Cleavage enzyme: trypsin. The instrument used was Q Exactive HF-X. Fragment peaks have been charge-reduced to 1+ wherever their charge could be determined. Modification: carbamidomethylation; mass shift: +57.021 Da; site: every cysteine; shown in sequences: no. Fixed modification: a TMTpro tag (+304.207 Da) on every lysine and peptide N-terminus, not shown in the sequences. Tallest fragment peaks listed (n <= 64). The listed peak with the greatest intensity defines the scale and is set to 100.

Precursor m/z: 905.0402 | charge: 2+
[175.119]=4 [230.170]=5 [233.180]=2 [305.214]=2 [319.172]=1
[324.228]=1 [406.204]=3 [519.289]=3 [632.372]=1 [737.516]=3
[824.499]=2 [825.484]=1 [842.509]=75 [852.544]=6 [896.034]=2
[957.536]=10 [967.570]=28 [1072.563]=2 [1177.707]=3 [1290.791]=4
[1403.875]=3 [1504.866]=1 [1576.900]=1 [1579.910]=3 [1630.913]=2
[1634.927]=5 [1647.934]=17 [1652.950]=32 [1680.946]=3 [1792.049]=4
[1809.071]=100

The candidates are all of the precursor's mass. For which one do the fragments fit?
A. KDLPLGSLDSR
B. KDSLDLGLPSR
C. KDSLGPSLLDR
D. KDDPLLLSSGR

The answer is D, KDDPLLLSSGR.

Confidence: 0.99
Peak assignments: 1809.071 is precursor; 842.509 is y8; 967.570 is b3; 957.536 is y9; 852.544 is b2; 1290.791 is b6; 175.119 is y1; 1177.707 is b5; 1403.875 is b7; 406.204 is y4; 519.289 is y5; 737.516 is b1; 1072.563 is y10; 896.034 is precursor-H2O 2+; 305.214 is cleaved tag; 824.499 is y8-H2O; 319.172 is y3; 825.484 is y8-NH3; 632.372 is y6; 324.228 is internal-PLL